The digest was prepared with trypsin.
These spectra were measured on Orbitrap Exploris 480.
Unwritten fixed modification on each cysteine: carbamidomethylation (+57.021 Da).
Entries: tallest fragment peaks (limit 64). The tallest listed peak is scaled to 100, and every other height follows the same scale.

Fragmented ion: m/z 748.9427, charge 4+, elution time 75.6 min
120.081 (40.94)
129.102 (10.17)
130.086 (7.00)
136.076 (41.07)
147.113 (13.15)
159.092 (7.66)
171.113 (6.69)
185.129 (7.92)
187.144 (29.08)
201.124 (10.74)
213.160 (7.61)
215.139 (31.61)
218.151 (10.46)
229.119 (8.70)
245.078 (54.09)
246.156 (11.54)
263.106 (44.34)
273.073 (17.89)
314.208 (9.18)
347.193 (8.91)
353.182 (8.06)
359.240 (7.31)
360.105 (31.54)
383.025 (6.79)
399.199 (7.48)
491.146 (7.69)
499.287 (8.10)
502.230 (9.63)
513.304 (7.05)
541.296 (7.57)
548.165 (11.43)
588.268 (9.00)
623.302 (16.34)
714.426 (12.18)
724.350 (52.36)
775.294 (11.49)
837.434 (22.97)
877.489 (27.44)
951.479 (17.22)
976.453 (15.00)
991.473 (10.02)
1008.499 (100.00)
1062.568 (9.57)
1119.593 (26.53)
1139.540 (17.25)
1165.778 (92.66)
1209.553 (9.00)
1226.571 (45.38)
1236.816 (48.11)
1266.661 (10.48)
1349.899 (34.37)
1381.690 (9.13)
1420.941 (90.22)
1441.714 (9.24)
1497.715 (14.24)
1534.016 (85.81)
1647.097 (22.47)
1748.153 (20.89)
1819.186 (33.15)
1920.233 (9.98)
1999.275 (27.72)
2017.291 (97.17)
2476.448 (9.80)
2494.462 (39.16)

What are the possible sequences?
TLVANPGCYPTATLLALAPLLRKGLLQK, near certain

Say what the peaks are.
{"y1-18": 129.10, "y1-17": 130.09, "Y immonium": 136.08, "y1": 147.11, "internal-VA": 171.11, "internal-LA": 185.13, "a2": 187.14, "internal-LV": 213.16, "b2": 215.14, "b3": 314.21, "b5": 499.29, "b9": 976.45, "y10": 1165.78, "y11": 1236.82, "y12": 1349.90, "y13": 1420.94, "b14-18": 1441.71, "y14": 1534.02, "y15": 1647.10, "y16": 1748.15, "y17": 1819.19, "y18": 1920.23, "y19-18": 1999.28, "y19": 2017.29, "y23-18": 2476.45, "y23": 2494.46}

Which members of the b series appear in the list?
b2, b3, b5 and b9.

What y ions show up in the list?
y1, y10, y11, y12, y13, y14, y15, y16, y17, y18, y19 and y23.

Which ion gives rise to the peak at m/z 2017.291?
Identity of m/z 2017.291: y19 - the last 19 residues (PTATLLALAPLLRKGLLQK), charge 1+.